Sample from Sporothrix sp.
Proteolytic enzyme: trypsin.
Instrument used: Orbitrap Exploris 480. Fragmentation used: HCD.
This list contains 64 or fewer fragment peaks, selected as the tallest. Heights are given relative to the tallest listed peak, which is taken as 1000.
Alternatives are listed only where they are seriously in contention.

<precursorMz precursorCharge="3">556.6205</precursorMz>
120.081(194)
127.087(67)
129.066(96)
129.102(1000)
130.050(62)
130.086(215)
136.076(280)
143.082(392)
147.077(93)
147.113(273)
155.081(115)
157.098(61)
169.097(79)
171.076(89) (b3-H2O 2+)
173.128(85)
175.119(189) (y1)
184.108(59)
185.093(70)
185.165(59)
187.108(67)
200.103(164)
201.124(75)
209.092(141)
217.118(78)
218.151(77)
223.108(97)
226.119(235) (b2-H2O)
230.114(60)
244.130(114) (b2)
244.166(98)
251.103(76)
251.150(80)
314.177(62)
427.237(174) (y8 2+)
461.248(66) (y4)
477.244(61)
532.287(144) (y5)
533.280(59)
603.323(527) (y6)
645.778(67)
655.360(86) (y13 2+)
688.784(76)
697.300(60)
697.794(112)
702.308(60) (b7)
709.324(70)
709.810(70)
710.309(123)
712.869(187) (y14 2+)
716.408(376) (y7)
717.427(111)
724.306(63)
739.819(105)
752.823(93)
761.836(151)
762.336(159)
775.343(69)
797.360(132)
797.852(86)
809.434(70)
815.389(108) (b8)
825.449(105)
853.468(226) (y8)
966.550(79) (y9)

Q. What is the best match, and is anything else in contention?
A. DKDGNTALHLAATQGR (confidence 0.99)

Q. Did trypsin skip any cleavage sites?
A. 1, after K2.

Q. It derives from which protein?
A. PH domain-containing protein (SEPCBS119000_004689, A0ABP0DTJ0, Sporothrix epigloea), residues 216 to 231.

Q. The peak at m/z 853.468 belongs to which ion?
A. m/z 853.468 = y8; the last 8 residues (HLAATQGR), charge 1+.

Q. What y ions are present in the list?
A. y1, y4, y5, y6, y7, y8, y9, y13 and y14.